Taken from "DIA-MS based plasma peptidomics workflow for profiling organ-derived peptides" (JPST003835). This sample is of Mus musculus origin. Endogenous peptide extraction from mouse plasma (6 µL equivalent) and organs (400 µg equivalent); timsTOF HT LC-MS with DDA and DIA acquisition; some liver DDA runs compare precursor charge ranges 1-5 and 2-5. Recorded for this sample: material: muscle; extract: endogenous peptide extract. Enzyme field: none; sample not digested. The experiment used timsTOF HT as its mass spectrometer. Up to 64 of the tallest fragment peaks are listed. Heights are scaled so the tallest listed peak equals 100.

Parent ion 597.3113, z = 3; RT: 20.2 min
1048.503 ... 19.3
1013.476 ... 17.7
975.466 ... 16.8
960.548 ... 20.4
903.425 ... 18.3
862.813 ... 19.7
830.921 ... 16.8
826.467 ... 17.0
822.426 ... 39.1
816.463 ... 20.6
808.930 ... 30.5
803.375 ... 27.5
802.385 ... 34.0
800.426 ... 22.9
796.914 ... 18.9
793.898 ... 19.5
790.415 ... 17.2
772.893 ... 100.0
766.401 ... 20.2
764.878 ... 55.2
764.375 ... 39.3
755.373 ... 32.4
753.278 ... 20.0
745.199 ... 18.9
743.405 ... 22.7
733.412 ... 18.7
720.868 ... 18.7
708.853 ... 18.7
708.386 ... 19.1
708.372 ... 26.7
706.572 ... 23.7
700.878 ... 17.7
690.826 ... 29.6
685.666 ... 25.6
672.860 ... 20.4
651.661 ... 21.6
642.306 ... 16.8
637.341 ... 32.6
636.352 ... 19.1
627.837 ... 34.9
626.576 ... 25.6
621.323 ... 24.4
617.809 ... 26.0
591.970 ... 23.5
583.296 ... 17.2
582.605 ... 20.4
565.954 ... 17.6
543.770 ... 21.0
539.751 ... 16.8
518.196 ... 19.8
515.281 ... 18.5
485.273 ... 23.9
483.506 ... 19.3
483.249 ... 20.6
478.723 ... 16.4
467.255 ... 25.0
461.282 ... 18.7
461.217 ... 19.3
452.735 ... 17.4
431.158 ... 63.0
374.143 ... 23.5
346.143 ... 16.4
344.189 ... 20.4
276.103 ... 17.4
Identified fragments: 816.46: y8; 374.14: b3 +(ac)-AEM; 431.16: b4 +G; 518.20: b5 +S; 802.39: b8 +KGV; 903.43: b9 +T; 772.89: b16²⁺; 822.43: b17²⁺ +V; 478.72: b10-H2O²⁺; 1013.48: b11-H2O; 627.84: b13-H2O²⁺; 764.38: b16-NH3²⁺; 346.14: a3; 276.10: int. MGS; 764.88: b16-NH3²⁺ isotope
Likeliest peptide: (ac)-AEMGSKGVTAGKIASNVQ
Chance of being right: 90%
PTMs: acetylation on the N-terminus
Theoretical neutral mass: 1788.9040 Da
Precursor error: +4.5 ppm
Explained intensity: 33%
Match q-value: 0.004
Protein match: Myc box-dependent-interacting protein 1 (Bin1, O08539)
Protein positions: 2-19